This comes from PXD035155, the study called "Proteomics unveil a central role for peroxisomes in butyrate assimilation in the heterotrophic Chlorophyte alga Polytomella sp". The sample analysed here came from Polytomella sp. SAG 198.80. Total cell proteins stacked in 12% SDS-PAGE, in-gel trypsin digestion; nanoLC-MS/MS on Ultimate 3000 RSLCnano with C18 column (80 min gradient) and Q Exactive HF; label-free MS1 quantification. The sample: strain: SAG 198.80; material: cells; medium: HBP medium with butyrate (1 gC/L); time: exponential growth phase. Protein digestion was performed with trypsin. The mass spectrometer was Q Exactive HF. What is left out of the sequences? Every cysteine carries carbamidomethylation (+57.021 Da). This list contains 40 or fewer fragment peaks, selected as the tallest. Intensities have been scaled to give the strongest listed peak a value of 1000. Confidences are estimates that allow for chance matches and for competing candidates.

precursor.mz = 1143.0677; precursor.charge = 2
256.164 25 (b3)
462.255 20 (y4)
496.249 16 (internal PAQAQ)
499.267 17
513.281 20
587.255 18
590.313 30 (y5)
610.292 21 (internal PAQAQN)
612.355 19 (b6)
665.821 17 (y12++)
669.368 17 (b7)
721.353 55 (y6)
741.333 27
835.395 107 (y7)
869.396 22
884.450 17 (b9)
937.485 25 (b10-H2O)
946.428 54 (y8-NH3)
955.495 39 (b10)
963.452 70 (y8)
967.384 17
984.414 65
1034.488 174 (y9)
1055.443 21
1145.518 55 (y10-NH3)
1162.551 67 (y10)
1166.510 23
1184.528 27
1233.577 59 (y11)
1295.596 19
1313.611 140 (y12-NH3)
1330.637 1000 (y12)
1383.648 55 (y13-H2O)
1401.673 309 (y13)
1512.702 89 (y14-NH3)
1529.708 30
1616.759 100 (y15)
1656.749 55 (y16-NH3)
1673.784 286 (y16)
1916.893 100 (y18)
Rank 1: VGVIGWGSQAPAQAQNMQDSLK
Confidence: high, 99%
Could also be: none found
Mods: none; Molecular formula: C98H157N29O32S; Calculated mass: 2284.1270 Da; Matched intensity: 91%; Bond coverage: 14 of 21; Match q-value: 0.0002; From protein: Acetohydroxy-acid reductoisomerase (PPAR00522_LOCUS1196, A0A7S0UNF4); Position in protein: 91-112; Precursor neutral mass: 2284.121 Da; Order not fixed by the main ion series: V1-V3, G5-W6, S8-Q9, D19-K22